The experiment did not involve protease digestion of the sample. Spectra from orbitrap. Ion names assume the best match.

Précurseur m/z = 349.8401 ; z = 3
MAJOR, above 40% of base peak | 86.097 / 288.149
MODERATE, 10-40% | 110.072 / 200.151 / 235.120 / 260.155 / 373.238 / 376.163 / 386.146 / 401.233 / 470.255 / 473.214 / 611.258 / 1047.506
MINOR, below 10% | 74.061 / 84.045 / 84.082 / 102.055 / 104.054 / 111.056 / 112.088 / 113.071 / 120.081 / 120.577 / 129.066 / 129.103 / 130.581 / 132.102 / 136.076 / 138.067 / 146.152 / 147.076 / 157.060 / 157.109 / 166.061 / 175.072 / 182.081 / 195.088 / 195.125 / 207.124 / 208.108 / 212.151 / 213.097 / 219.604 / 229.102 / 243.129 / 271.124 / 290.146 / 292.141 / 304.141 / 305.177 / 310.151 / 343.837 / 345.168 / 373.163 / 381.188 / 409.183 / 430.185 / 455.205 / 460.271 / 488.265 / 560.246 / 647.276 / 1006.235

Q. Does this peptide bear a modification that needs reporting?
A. None to report.

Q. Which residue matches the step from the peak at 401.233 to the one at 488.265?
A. They sit 87.032 apart, and that matches serine (S) (residue mass 87.032).

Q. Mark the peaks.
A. y_1+ +Y at 182.081, y_3+ +HG at 376.163, y_4+ +P at 473.214, y_5+ +S at 560.246, y_6+ +S at 647.276, b_2+ +RM at 288.149, b_3+ +I at 401.233, b_4+ +S at 488.265, y_4-H2O+ at 455.205, b_2-NH3+ at 271.124, b_4-H2O+ at 470.255, a_2+ at 260.155, a_3+ at 373.238, a_4+ at 460.271, parent-H2O+++ at 343.837, parent+ at 1047.506, SS-CO internal at 147.076, SS-H2O internal at 157.060, SS internal at 175.072, HG internal at 195.088, PH-CO internal at 207.124, PH internal at 235.120, PHG internal at 292.141, SSPH internal at 409.183, imm(L/I) at 86.097, imm(M) at 104.054, imm(H) at 110.072, imm(R-NH3) at 112.088, imm(Y) at 136.076

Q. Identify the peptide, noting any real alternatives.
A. {"RMISSPHGY": "99%"}

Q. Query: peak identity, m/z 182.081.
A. What appears at m/z 182.081 is y_1+, namely the last residue (Y), charge 1+.

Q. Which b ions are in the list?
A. b2, b3 and b4.